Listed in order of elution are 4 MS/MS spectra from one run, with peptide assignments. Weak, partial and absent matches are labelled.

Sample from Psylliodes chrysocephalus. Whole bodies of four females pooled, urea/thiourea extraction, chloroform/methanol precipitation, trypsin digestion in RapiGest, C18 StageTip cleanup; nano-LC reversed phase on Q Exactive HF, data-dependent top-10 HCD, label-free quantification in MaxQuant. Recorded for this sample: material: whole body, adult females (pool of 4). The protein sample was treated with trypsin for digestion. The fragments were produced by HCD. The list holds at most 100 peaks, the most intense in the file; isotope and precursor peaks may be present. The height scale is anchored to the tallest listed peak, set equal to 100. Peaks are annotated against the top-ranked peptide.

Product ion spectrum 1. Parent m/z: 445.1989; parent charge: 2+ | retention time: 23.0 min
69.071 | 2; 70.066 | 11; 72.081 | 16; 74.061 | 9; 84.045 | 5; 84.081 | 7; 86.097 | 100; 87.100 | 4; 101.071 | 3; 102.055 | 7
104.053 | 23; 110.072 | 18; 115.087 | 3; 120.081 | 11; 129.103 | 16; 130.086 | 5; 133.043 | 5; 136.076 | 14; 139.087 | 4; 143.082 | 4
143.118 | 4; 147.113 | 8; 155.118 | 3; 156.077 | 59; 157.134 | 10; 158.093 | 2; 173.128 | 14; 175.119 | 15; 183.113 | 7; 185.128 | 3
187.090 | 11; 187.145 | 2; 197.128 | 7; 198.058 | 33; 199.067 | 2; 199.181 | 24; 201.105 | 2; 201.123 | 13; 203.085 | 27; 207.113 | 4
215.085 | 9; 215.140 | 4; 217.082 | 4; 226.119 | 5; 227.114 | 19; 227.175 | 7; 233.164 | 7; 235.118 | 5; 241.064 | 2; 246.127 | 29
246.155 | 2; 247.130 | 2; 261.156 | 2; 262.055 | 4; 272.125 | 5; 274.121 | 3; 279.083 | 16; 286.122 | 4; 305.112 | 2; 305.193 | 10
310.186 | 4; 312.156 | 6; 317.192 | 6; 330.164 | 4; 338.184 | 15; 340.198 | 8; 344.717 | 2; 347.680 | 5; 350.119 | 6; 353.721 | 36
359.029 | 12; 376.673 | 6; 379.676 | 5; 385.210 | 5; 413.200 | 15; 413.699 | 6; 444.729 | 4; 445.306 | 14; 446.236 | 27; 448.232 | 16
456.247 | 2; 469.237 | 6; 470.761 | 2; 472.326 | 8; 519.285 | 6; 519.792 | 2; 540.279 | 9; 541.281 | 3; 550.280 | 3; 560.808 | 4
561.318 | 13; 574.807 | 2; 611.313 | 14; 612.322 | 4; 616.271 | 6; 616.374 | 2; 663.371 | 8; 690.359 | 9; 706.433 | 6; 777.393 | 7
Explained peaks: 156.077 [y1], 227.114 [y2], 340.198 [y3], 469.237 [y4], 540.279 [y5], 611.313 [y6], 379.676 [y7++], 279.083 [b2], 350.119 [b3], 226.119 [y4-H2O++], 347.680 [y7-CH4SO++], 215.085 [b2-CH4SO], 286.122 [b3-CH4SO], 413.200 [parent-CH4SO++], 272.125 [int AAE], 385.210 [int AAEL], 84.045 [imm. E-H2O], 86.097 [imm. L/I], 102.055 [imm. E], 104.053 [imm. M], 110.072 [imm. H], 87.100 [imm. L/I iso1], 413.699 [parent-CH4SO++ iso1], 541.281 [y5 iso1], 612.322 [y6 iso1]
Proposed peptide: MM(+15.99)AAELAH
Estimated probability: 95%

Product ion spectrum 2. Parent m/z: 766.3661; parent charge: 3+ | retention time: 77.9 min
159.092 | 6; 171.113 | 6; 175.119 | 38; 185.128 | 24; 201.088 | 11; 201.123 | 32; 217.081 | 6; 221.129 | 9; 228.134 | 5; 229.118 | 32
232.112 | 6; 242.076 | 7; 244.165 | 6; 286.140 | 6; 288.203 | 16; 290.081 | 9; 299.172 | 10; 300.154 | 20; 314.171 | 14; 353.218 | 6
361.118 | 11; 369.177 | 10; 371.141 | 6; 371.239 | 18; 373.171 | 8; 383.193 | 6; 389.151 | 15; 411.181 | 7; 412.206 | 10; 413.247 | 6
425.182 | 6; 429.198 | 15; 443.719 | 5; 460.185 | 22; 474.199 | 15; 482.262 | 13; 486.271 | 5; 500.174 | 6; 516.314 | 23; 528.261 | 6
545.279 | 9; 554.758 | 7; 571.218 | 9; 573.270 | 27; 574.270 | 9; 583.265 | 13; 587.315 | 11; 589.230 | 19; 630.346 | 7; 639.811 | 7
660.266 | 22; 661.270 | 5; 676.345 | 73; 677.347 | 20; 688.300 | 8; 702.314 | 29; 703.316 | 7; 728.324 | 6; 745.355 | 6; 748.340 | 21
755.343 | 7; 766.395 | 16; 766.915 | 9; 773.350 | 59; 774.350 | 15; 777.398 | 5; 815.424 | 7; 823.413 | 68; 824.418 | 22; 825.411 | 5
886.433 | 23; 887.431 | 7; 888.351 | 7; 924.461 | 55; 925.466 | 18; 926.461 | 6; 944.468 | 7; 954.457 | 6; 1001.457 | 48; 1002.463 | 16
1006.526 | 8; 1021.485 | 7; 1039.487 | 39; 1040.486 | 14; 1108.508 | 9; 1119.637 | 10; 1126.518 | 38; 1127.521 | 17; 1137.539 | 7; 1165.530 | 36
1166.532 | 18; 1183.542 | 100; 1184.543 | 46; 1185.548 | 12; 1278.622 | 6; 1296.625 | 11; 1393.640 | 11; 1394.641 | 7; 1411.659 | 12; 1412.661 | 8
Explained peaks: 175.119 [y1], 288.203 [y2], 516.314 [y4], 676.345 [y5], 823.413 [y6], 412.206 [y6++], 924.461 [y7], 1039.487 [y8], 1126.518 [y9], 1183.542 [y10], 1296.625 [y11], 1411.659 [y12], 185.128 [b2], 314.171 [b3], 474.199 [b4], 573.270 [b5], 702.314 [b6], 773.350 [b7], 886.433 [b8], 1001.457 [b9], 1021.485 [y8-H2O], 1108.508 [y9-H2O], 554.758 [y9-H2O++], 1165.530 [y10-H2O], 583.265 [y10-H2O++], 1278.622 [y11-H2O], 639.811 [y11-H2O++], 1393.640 [y12-H2O], 755.343 [b7-H2O], 545.279 [a5], 745.355 [a7], 171.113 [int IG], 201.088 [int AE], 201.123 [int VE-CO], 217.081 [int DT], 229.118 [int VE], 286.140 [int DIG], 290.081 [int EC(+57.02)], 300.154 [int VEA], 361.118 [int AEC(+57.02)], 371.141 [int EC(+57.02)V-H2O], 373.171 [int DIGS], 389.151 [int EC(+57.02)V], 429.198 [int EAID], 460.185 [int AEC(+57.02)V], 574.270 [b5 iso1], 677.347 [y5 iso1], 703.316 [b6 iso1], 774.350 [b7 iso1], 824.418 [y6 iso1], 887.431 [b8 iso1], 925.466 [y7 iso1], 926.461 [y7 iso2], 1002.463 [b9 iso1], 1040.486 [y8 iso1], 1127.521 [y9 iso1], 1166.532 [y10-H2O iso1], 1184.543 [y10 iso1], 1185.548 [y10 iso2], 1394.641 [y12-H2O iso1], 1412.661 [y12 iso1]
Proposed peptide: IAEC(+57.02)VEAIDIGSDTFC(+57.02)S(+27.99)LIR
Estimated probability: 90%

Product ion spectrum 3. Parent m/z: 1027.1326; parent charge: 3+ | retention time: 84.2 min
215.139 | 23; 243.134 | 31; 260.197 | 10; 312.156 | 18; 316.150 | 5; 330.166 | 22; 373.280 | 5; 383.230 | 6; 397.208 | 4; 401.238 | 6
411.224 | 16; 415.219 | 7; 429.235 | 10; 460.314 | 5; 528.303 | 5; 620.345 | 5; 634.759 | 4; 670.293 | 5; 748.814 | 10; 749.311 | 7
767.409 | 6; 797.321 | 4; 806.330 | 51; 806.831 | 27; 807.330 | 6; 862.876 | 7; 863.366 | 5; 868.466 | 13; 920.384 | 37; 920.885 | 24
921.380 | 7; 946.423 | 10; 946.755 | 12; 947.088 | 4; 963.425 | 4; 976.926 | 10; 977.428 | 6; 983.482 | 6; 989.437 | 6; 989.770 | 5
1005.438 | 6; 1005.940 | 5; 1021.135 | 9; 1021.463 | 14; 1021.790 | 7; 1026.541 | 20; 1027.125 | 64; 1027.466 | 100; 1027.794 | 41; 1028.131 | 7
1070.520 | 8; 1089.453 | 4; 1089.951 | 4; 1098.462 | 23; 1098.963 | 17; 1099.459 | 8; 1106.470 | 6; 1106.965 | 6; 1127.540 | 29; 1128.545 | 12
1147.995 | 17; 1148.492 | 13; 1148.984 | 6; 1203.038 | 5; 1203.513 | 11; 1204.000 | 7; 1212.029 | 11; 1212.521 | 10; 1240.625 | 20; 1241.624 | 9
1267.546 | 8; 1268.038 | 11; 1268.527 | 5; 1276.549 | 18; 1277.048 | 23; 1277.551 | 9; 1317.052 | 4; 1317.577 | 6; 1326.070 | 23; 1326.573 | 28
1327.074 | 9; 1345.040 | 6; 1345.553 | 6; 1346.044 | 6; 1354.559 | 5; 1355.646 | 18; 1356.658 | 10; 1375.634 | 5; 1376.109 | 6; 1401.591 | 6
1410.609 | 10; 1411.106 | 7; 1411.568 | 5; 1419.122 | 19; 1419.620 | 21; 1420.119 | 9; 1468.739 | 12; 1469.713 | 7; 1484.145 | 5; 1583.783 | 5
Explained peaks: 260.197 [y2], 373.280 [y3], 460.314 [y4], 620.345 [y5], 767.409 [y6], 868.466 [y7], 983.482 [y8], 1070.520 [y9], 1127.540 [y10], 1240.625 [y11], 1355.646 [y12], 1468.739 [y13], 1098.462 [y19++], 1147.995 [y20++], 1212.029 [y21++], 1276.549 [y22++], 1326.070 [y23++], 1419.122 [y25++], 946.423 [y25+++], 989.437 [y26+++], 243.134 [b2], 330.166 [b3], 429.235 [b4], 528.303 [b5], 1089.453 [y19-H2O++], 1203.513 [y21-NH3++], 1267.546 [y22-H2O++], 1317.577 [y23-NH3++], 1410.609 [y25-NH3++], 312.156 [b3-H2O], 411.224 [b4-H2O], 215.139 [a2], 401.238 [a4], 1021.135 [parent-H2O+++], 1027.125 [parent+++], 316.150 [int ESV], 415.219 [int ESVV], 946.755 [y25+++ iso1], 947.088 [y25+++ iso2], 989.770 [y26+++ iso1], 1021.463 [parent-H2O+++ iso1], 1021.790 [parent-H2O+++ iso2], 1027.466 [parent+++ iso1], 1027.794 [parent+++ iso2], 1028.131 [parent+++ iso3], 1089.951 [y19-H2O++ iso1], 1098.963 [y19++ iso1], 1099.459 [y19++ iso2], 1128.545 [y10 iso1], 1148.492 [y20++ iso1], 1148.984 [y20++ iso2], 1212.521 [y21++ iso1], 1241.624 [y11 iso1], 1268.038 [y22-H2O++ iso1], 1277.048 [y22++ iso1], 1277.551 [y22++ iso2], 1326.573 [y23++ iso1], 1327.074 [y23++ iso2], 1356.658 [y12 iso1], 1411.106 [y25-NH3++ iso1], 1419.620 [y25++ iso1], 1420.119 [y25++ iso2]
Proposed peptide: IESVVEQVGEC(+57.02)VEDIDLGSDTFC(+57.02)SLIK + a calcium ion in place of two protons (+37.947 Da) (site open)
Estimated probability: 90%

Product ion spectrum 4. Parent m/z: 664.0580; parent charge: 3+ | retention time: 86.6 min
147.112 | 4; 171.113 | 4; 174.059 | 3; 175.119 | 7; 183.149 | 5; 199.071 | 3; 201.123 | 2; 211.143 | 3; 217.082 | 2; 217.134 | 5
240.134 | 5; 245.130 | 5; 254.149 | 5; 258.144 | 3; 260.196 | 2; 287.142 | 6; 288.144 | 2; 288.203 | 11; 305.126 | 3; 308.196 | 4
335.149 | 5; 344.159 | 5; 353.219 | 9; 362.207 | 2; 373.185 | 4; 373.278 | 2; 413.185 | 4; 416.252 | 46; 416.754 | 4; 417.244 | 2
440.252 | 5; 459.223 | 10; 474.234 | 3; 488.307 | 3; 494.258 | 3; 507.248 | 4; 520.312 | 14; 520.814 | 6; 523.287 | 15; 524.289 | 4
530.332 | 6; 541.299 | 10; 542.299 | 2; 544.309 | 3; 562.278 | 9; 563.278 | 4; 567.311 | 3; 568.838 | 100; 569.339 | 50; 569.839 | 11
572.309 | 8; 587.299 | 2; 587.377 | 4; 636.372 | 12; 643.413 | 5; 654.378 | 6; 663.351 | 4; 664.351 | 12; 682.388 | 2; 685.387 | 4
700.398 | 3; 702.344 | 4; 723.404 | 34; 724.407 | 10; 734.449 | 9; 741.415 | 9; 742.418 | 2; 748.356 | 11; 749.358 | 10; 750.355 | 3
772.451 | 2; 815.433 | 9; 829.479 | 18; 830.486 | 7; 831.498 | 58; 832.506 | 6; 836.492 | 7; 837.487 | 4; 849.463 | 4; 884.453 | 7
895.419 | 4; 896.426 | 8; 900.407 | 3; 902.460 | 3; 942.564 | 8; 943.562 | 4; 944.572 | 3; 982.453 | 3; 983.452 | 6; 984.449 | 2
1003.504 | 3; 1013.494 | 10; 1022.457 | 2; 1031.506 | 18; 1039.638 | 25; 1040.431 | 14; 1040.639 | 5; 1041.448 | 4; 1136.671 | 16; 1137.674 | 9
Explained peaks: 175.119 [y1], 288.203 [y2], 417.244 [y3], 530.332 [y4], 643.413 [y5], 772.451 [y6], 829.479 [y7], 942.564 [y8], 520.312 [y9++], 1136.671 [y10], 568.838 [y10++], 254.149 [b2], 353.219 [b3], 440.252 [b4], 541.299 [b5], 654.378 [b6], 741.415 [b7], 523.287 [b5-H2O], 636.372 [b6-H2O], 723.404 [b7-H2O], 836.492 [b8-H2O], 171.113 [int LG], 183.149 [int IP-CO], 201.123 [int IS], 211.143 [int IP], 308.196 [int IPP], 494.258 [int PPLGE], 520.814 [y9++ iso1], 524.289 [b5-H2O iso1], 542.299 [b5 iso1], 569.339 [y10++ iso1], 569.839 [y10++ iso2], 724.407 [b7-H2O iso1], 742.418 [b7 iso1], 830.486 [y7 iso1], 943.562 [y8 iso1], 944.572 [y8 iso2], 1137.674 [y10 iso1]
Proposed peptide: (+57.02)-VPVSTISIPPLGEILELR
Estimated probability: 75%